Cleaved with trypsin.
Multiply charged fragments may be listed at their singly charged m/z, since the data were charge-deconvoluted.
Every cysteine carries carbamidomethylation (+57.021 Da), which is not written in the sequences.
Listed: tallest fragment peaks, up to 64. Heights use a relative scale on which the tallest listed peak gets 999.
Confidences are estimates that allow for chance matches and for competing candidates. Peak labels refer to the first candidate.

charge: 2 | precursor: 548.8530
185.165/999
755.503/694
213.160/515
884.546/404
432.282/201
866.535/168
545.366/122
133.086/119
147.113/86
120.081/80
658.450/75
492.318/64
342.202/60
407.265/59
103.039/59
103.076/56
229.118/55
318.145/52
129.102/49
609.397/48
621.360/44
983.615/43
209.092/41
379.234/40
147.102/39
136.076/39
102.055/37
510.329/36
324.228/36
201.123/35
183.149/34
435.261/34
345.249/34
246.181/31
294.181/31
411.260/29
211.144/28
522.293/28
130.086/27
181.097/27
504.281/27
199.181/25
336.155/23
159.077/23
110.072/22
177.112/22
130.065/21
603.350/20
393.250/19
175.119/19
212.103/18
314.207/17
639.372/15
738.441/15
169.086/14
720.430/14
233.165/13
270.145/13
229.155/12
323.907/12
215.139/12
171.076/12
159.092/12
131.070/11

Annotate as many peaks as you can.
147.113: y1 +K | 246.181: y2 +V | 345.249: y3 +V | 432.282: y4 +S | 545.366: y5 +L | 658.450: y6 +L | 755.503: y7 +P | 884.546: y8 +E | 983.615: y9 +V | 213.160: b2 +LV | 342.202: b3 +E | 129.102: y1-18 | 130.086: y1-17 | 229.155: y2-17 | 866.535: y8-18 | 185.165: a2 | 314.207: a3 | 183.149: internal-PL-28 | 201.123: internal-LS | 211.144: internal-PL | 229.118: internal-VE | 324.228: internal-PLL | 411.260: internal-PLLS | 510.329: internal-PLLSV | 609.397: internal-PLLSVV | 102.055: imm. E

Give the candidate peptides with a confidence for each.
#1 LVEPLLSVVK 99%

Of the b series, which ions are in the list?
b2 and b3.

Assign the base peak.
Ion: a2. m/z: 185.165. Corresponds to the first 2 residues (LV), charge 1+, minus CO.

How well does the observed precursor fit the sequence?
The error is +1.0 ppm, given a calculated m/z of 548.8524.

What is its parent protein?
Acetyl-CoA carboxylase 1-like isoform X1 (LOC104245666, A0A1U7Y923, Nicotiana sylvestris), residues 937 to 946 (shared; other genes: 2).